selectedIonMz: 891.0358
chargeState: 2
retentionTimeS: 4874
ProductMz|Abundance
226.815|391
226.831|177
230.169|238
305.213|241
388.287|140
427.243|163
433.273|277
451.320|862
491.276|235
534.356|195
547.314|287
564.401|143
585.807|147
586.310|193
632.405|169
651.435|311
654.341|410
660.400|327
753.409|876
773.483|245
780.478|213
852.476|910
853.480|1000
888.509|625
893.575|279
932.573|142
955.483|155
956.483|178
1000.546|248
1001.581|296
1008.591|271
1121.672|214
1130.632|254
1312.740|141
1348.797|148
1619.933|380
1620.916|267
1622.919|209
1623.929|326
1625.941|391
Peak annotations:
m/z 451.320: y1 +K(tmtpro)
m/z 564.401: y2 +L
m/z 651.435: y3 +S
m/z 780.478: y4 +E
m/z 1008.591: y6 +DI
m/z 1121.672: y7 +L
m/z 1348.797: y9 +NL
m/z 433.273: b1 +(tmtpro)-Q
m/z 547.314: b2 +N
m/z 660.400: b3 +L
m/z 773.483: b4 +L
m/z 888.509: b5 +D
m/z 1130.632: b7 +IE
m/z 1312.740: b9-18
m/z 632.405: a3
m/z 305.213: whole tag
Best hit: (tmtpro)-QNLLDIESLK(tmtpro) (0.99)
Mods: a TMTpro tag on the N-terminus and a TMTpro tag on K10
Calculated mass: 1780.0591 Da
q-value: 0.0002
Neutral mass: 1780.057 Da
Order not fixed by the main ion series: none
Probably co-isolated: (tmtpro)-ADYVVFNGSVGSLVGDNAM(ox)K(tmtpro) (3+), giving b2 491.276, b3 654.341, b4 753.409, b5 852.476, y6 955.483

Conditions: Enzymatic digestion was performed using trypsin. Note that the instrument was Orbitrap Fusion Lumos.